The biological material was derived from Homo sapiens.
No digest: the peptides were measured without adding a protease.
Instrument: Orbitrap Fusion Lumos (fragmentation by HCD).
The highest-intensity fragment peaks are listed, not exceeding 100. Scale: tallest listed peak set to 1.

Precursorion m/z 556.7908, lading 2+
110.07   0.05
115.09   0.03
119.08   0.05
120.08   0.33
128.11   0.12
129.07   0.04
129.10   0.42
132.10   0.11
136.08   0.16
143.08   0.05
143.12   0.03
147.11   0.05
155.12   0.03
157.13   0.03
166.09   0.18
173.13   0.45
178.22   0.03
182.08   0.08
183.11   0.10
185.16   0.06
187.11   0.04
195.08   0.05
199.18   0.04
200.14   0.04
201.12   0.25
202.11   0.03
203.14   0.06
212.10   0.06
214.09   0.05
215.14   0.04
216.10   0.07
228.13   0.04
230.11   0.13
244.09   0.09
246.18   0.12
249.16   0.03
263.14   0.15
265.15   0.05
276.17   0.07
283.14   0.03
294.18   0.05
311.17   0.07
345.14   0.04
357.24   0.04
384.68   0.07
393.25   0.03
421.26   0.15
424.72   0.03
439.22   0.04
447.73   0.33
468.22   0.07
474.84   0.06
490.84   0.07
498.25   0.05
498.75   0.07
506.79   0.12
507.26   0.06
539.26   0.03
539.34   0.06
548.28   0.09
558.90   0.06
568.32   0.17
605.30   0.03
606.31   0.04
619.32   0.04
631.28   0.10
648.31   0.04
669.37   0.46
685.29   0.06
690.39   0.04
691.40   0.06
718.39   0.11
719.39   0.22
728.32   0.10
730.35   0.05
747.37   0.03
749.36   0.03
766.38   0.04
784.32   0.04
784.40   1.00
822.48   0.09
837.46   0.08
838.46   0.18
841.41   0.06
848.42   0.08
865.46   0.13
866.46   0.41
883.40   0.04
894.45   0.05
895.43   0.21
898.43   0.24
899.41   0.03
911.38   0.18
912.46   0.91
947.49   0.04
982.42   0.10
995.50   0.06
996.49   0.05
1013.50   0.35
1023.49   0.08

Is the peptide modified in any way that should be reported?
No, none to report.

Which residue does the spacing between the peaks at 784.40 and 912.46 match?
The gap is 128.06, which matches glutamine (Q), residue mass 128.06.

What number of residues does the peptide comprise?
Its length is 9 residues.

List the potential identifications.
VTQDTFRVF
Confidence in the match: 99%
Also possible: -

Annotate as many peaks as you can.
120.08 [immonium F] | 166.09 [y1+] | 173.13 [a2+] | 183.11 [b2-H2O+] | 201.12 [b2+] | 212.10 [internal TQ-H2O] | 216.10 [internal QD-CO] | 230.11 [internal TQ] | 244.09 [internal QD] | 265.15 [y2+] | 311.17 [b3-H2O+] | 345.14 [internal TQD] | 421.26 [y3+] | 424.72 [b7++] | 447.73 [y7-H2O++] | 498.25 [y8-H2O++] | 498.75 [y8-NH3++] | 507.26 [y8++] | 568.32 [y4+] | 669.37 [y5+] | 766.38 [y6-H2O+] | 784.40 [y6+] | 848.42 [b7+] | 894.45 [y7-H2O+] | 895.43 [y7-NH3+] | 912.46 [y7+] | 947.49 [b8+] | 995.50 [y8-H2O+] | 996.49 [y8-NH3+] | 1013.50 [y8+]

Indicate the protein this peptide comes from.
Inter-alpha-trypsin inhibitor heavy chain H4 (ITIH4, Q3T052, Bos taurus), residues 478 to 486.

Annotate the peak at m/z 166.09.
The ion y1+ gives the peak at m/z 166.09; it corresponds to the last residue (F), charge 1+.

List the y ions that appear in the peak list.
y1, y2, y3, y4, y5, y6, y7 and y8.

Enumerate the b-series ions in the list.
b2, b7 and b8.